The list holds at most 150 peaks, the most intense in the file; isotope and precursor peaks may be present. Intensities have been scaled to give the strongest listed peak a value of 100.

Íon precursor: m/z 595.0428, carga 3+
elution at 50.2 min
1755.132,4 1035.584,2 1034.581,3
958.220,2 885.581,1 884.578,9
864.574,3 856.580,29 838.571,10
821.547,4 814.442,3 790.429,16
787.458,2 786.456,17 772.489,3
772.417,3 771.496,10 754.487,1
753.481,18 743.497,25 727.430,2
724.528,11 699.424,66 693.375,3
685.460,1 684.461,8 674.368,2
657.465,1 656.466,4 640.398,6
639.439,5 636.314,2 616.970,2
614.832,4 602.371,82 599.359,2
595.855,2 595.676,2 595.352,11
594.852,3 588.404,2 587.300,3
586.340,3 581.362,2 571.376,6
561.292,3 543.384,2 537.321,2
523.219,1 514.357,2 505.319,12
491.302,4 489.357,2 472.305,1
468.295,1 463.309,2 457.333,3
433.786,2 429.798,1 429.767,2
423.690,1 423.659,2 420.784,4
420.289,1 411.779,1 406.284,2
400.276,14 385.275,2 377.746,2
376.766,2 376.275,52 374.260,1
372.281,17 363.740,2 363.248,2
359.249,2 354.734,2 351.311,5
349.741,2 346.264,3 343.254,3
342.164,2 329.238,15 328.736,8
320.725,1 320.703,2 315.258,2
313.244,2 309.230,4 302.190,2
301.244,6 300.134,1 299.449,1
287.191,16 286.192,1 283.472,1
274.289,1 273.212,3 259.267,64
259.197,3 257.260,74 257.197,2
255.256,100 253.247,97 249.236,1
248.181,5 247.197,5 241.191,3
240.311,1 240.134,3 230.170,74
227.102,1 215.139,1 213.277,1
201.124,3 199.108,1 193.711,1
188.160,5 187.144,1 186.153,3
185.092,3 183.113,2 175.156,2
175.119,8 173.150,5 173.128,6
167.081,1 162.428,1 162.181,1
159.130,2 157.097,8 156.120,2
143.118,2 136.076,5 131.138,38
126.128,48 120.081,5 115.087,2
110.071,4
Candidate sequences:
#1 VK(tmt)GGLSIISPPEK(tmt) (confidence 99%)
Mods: a TMT 6/10/11-plex tag on K2 and a TMT 6/10/11-plex tag on K13 | Elemental formula: C76[13C]8H145N17[15N]2O22 | Calculated mass: 1782.1021 Da | Error: +2.5 ppm | Explained intensity: 42% | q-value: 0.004
Assignments: 126.13: tag reporter, 131.14: tag reporter, 230.17: tag ion, 286.19: b4 2+, 359.25: y1-NH3, 376.28: y1, 433.79: b7-H2O 2+, 457.33: b2, 472.31: internal-K(tmt)GG, 505.32: y2, 514.36: b3, 543.38: a4, 571.38: b4, 602.37: y3, 656.47: a5, 657.47: a5 iso1, 684.46: b5, 685.46: b5 iso1, 699.42: y4, 743.50: a6, 753.48: b6-H2O, 754.49: b6-H2O iso1, 771.50: b6, 786.46: y5, 787.46: y5 iso1, 856.58: a7, 884.58: b7, 885.58: b7 iso1

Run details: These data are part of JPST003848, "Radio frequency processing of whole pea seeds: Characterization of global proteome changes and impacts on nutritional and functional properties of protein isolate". Sample origin: Lathyrus oleraceus subsp. oleraceus. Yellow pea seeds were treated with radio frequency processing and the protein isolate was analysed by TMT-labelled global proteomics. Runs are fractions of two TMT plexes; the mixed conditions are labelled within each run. The sample: material: seed protein isolate. Peptides were produced with trypsin as the protease. What were the spectra measured on? Q Exactive.